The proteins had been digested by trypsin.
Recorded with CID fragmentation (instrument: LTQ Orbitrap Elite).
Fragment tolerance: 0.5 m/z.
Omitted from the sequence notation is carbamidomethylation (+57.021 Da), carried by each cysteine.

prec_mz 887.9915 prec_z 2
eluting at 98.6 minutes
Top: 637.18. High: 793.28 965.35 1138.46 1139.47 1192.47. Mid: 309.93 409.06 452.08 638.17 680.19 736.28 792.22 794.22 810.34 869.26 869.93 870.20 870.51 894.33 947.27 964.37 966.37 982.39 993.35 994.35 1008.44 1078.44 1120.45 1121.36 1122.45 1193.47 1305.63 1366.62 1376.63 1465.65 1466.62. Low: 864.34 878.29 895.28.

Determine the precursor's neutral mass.
From (m/z − 1.00728) × 2 we get 1773.968 Da.

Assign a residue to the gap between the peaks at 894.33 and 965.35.
A gap of 71.02 fits alanine (A), residue mass 71.04.

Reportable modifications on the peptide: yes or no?
No, nothing to report.

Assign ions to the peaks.
309.93: y2 +YK
409.06: y3 +V
637.18: y5 +PM
736.28: y6 +V
793.28: y7 +G
894.33: y8 +T
965.35: y9 +A
1078.44: y10 +L
1192.47: y11 +N
1305.63: y12 +L
1376.63: y13 +A
810.34: b8
982.39: b10 +AT
1138.46: b12 +GV
1366.62: b14 +PM
1465.65: b15 +V
947.27: y9-H2O
452.08: b5-H2O
680.19: b7-NH3
792.22: b8-H2O
864.34: b9-NH3
964.37: b10-H2O
1120.45: b12-H2O
1121.36: b12-NH3
638.17: y5 iso1
794.22: y7 iso1
895.28: y8 iso1
966.37: y9 iso1
1122.45: b12-NH3 iso1
1139.47: b12 iso1
1193.47: y11 iso1
1466.62: b15 iso1

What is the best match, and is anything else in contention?
EGVLALNLATGVPMVYK, very strong

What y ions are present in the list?
y2, y3, y5, y6, y7, y8, y9, y10, y11, y12 and y13.